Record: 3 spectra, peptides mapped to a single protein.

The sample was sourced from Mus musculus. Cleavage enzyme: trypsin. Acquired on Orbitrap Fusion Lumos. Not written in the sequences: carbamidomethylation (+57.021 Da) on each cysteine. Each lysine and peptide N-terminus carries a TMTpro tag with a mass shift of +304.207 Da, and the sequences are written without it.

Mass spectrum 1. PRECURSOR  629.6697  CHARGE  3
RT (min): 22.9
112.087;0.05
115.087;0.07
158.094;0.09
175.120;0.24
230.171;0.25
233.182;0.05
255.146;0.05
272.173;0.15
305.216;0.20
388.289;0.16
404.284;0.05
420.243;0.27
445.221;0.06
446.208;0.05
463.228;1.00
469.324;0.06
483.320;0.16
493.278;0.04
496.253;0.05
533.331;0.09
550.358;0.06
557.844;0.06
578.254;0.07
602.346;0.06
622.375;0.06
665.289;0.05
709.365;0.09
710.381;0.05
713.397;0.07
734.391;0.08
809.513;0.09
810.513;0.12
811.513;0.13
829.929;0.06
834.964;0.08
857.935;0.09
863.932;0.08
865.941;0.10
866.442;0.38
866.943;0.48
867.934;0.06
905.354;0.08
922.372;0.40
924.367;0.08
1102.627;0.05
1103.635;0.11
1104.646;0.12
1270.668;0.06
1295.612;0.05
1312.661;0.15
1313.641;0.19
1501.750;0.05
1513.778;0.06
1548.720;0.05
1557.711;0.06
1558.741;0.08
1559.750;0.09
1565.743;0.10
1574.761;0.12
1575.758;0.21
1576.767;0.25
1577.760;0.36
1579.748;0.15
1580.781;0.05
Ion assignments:
175.120 → y1
463.228 → y5
578.254 → y6
665.289 → y7
922.372 → y9
734.391 → y11(2+)
420.243 → b1
533.331 → b2
483.320 → b3(2+)
158.094 → y1-17
445.221 → y5-18
905.354 → y9-17
112.087 → imm. R-17
305.216 → whole tag
Call: DLKPCSDGSGSR
Certainty: very strong, 99%

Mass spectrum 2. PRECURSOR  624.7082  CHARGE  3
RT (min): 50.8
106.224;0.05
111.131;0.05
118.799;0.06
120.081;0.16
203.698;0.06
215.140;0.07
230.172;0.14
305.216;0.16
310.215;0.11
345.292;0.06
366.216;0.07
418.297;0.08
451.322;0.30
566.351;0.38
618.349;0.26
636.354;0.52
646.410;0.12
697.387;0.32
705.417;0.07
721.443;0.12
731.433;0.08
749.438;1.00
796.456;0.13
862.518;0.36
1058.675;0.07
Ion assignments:
451.322 → y1
566.351 → y2
697.387 → y3
796.456 → y4
636.354 → b3
749.438 → b4
862.518 → b5
618.349 → b3-18
731.433 → b4-18
721.443 → a4
215.140 → TI internal
305.216 → whole tag
Call: ETTIIITVMDK
Certainty: very strong, 99%

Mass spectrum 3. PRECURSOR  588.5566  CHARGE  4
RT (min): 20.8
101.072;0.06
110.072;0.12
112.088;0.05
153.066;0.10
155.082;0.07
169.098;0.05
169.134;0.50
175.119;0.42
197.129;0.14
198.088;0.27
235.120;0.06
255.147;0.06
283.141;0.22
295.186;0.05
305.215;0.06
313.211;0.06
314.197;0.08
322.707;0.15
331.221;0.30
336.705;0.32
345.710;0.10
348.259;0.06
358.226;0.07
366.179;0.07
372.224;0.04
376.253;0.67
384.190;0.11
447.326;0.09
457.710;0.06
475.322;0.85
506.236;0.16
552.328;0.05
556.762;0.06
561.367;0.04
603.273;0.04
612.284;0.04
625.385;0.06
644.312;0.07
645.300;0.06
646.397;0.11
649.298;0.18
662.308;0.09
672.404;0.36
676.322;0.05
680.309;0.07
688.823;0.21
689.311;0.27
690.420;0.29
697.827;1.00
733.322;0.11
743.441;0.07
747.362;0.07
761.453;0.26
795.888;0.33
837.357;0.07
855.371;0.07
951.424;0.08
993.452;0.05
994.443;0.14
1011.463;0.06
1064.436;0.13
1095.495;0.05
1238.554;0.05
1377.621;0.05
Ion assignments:
175.119 → y1
331.221 → y2
457.710 → y7(2+)
1011.463 → y8
506.236 → y8(2+)
556.762 → y9(2+)
649.298 → y11(2+)
697.827 → y12(2+)
747.362 → y13(2+)
795.888 → y14(2+)
376.253 → b1
475.322 → b2
761.453 → b5
313.211 → y2-18
314.197 → y2-17
644.312 → y5-18
645.300 → y5-17
993.452 → y8-18
994.443 → y8-17
1095.495 → y9-17
1377.621 → y12-17
688.823 → y12-18(2+)
689.311 → y12-17(2+)
672.404 → b4-18
743.441 → b5-18
348.259 → a1
447.326 → a2
561.367 → a3
155.082 → PG internal
169.098 → AP internal
169.134 → PV-28 internal
197.129 → PV internal
235.120 → PH internal
283.141 → PGQ internal
384.190 → NTAP internal
101.072 → imm. Q
110.072 → imm. H
112.088 → imm. R-17
305.215 → whole tag
Call: AVNTAPVPGQTPHDESDRR
Certainty: very strong, 99%

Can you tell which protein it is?
Synaptotagmin-7 (Syt7, Q9R0N7).

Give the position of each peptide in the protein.
AVNTAPVPGQTPHDESDRR (79-97), DLKPCSDGSGSR (256-267), ETTIIITVMDK (348-358).

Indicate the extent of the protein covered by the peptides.
Coverage 10% (42/403 residues).